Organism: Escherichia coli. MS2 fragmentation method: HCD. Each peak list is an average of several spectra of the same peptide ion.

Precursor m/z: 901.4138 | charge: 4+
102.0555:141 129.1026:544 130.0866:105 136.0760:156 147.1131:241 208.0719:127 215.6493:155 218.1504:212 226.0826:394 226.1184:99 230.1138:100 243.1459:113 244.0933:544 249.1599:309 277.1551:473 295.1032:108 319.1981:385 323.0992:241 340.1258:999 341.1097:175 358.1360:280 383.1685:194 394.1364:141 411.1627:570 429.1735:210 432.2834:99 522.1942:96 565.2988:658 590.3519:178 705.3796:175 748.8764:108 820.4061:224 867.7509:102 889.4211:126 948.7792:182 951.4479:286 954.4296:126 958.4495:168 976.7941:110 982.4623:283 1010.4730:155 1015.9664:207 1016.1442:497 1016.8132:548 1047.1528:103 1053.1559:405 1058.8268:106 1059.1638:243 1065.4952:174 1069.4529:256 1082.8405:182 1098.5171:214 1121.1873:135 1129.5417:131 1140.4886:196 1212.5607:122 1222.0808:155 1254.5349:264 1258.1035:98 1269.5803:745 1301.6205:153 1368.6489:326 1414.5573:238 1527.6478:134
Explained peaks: 102.06: a1; 129.10: y1-H2O; 130.09: y1-NH3; 147.11: y1; 218.15: y2; 226.08: b2-H2O; 230.11: internal QT; 243.15: internal NK; 244.09: b2; 319.20: y3; 340.13: b3-H2O; 341.11: b3-NH3; 358.14: b3; 411.16: b4-H2O; 429.17: b4; 432.28: y4; 590.35: y6; 705.38: y7; 748.88: y14++; 820.41: y8; 867.75: y25+++; 948.78: y27+++; 951.45: y9; 958.45: y18++; 982.46: y28+++; 1015.97: y19++; 1016.14: y29+++; 1058.83: y30+++; 1059.16: y30+++ iso1; 1065.50: y20++; 1098.52: y10; 1129.54: y21++; 1212.56: y11; 1222.08: y23++; 1269.58: y12; 1368.65: y13
Shortlist: {"ENNAQTTNESAGQKVDSSMNKVGNFMDDSAITAK": "99%"}
Mods: none
Calculated mass: 3601.6261 Da
Explained intensity: 62%
Backbone bonds with an ion: 25 of 33
Source protein: Osmotically-inducible protein Y (osmY, P0AFH8)
Location: 29-62
Order not shown by the fragments: E1-N2, N8-E9, S10-A11, G12-Q13, S17-N20, S29-A30